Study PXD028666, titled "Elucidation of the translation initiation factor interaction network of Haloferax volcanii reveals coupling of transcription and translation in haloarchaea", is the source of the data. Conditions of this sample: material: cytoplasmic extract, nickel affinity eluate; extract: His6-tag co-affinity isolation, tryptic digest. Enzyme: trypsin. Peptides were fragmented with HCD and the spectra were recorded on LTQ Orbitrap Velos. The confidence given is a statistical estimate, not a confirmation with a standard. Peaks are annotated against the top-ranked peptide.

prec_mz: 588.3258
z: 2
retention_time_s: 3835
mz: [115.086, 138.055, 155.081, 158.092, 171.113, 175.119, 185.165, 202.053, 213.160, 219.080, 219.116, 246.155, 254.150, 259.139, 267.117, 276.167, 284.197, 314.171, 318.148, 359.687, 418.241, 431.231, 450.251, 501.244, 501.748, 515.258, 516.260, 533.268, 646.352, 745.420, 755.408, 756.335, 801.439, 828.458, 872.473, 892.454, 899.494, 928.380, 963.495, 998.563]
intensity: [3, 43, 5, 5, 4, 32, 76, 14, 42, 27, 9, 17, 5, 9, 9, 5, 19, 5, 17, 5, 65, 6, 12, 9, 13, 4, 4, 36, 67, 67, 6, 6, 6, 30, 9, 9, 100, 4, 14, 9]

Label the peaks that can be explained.
y9-CH4SO+ at 899.494 | a2+ at 185.165 | y6+ at 646.352 | y7+ at 745.420 | y4+ at 418.241 | b2+ at 213.160 | y5+ at 533.268 | y1+ at 175.119 | y8-CH4SO+ at 828.458 | internal AM(ox) at 219.080 | b3+ at 284.197 | internal VAM(ox) at 318.148 | y9+ at 963.495 | y2-NH3+ at 259.139 | y10-CH4SO+ at 998.563 | y8+ at 892.454 | b4+ at 431.231 | y1-NH3+ at 158.092 | y2+ at 276.167 | y5-H2O+ at 515.258 | internal VA at 171.113

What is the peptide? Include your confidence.
LVAM(ox)VLDAATR (very strong, 99%)

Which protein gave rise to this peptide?
Aldo/keto reductase (JK351_04475, A0A8T5CLV1), residues 255 to 265; number of other genes with the same peptide: 1.